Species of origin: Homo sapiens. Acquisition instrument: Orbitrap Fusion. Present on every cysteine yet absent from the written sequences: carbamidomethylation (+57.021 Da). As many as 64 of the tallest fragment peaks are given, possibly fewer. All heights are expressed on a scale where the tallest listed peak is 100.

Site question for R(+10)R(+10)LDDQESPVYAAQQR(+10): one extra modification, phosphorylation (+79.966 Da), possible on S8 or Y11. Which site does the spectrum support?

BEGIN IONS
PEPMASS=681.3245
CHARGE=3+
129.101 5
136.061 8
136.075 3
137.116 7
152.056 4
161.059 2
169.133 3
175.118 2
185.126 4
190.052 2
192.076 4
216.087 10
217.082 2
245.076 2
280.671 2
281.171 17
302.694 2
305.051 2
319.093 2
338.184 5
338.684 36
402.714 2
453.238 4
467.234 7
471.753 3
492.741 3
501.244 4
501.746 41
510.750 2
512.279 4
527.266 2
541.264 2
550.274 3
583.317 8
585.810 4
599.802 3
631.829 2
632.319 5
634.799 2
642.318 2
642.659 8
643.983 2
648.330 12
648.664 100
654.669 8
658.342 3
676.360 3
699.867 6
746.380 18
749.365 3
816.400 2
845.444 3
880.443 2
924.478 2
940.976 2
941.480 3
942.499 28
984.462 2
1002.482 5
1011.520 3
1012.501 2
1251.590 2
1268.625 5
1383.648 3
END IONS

The ions y6 at 746.380, y7 at 845.444 and y8 at 942.499 fit S8 and not Y11. S8 carries the modification: R(+10)R(+10)LDDQES(ph)PVYAAQQR(+10).

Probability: 99%
Assignments:
precursor-H3PO4+++: 648.664
b8-H3PO4++: 501.746
b5++: 338.684
y8: 942.499
y6: 746.380
b4++: 281.171
y5: 583.317
b7++: 467.234
b8-H3PO4: 1002.482
y11-H3PO4: 1268.625
y4: 512.279
y1: 185.126
y7: 845.444
b5: 676.360
y8++: 471.753
y12-H3PO4: 1383.648
imm. Y: 136.075
y9-H3PO4: 1011.520
b9-H3PO4++: 550.274
b10-H3PO4++: 599.802
b6++: 402.714
b14-H3PO4++: 816.400